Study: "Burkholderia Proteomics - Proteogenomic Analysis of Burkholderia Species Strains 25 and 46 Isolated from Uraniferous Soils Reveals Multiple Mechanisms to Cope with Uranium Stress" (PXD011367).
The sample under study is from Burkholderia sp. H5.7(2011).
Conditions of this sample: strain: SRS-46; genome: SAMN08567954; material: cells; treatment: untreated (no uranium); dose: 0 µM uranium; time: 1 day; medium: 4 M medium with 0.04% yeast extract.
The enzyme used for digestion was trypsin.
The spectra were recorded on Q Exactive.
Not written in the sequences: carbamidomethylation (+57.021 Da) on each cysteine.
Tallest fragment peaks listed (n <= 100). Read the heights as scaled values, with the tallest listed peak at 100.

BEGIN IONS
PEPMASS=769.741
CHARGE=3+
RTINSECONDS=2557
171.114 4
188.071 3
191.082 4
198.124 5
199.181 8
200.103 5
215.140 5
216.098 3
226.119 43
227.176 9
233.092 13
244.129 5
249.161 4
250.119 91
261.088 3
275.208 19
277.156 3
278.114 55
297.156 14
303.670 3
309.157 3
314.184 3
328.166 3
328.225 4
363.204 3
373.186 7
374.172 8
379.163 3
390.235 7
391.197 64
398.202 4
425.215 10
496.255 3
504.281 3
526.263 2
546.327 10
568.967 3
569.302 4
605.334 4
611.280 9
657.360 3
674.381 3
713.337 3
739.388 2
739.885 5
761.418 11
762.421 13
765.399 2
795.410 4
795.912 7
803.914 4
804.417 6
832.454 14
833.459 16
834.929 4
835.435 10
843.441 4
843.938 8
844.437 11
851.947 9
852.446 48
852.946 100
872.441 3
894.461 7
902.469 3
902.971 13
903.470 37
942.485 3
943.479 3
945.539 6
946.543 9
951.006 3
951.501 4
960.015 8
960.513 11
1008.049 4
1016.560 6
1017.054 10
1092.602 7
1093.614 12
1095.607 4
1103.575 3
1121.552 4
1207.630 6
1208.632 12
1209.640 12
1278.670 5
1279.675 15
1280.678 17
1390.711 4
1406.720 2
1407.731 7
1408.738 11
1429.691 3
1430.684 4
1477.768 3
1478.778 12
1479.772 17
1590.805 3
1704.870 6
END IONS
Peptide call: NYLLTPQAQADFLASQGVDKK - firm
Modified residues: none | Intensity explained: 40% | Backbone bonds with an ion: 16 of 20 | Measured neutral mass: 2306.201 Da | Order not shown by the fragments: N1-Y2, P6-Q7, G17-V18
Matched peaks:
250.119,a2
261.088,b2-NH3
275.208,y2
278.114,b2
297.156,int(PQA)
328.225,int(LLT)
363.204,a3
373.186,b3-H2O
374.172,b3-NH3
390.235,y3
391.197,b3
398.202,int(TPQA)
425.215,int(PQAQ)
496.255,int(PQAQA)
504.281,b4
546.327,y5
605.334,b5
611.280,int(PQAQAD)
657.360,y6-NH3
674.381,y6
739.388,y14²⁺
761.418,y7
832.454,y8
843.441,y16-NH3²⁺
843.938,y16-NH3²⁺ M+1
844.437,y16-NH3²⁺ M+2
851.947,y16²⁺
902.469,y17²⁺
945.539,y9
1092.602,y10
1207.630,y11
1278.670,y12
1406.720,y13
1477.768,y14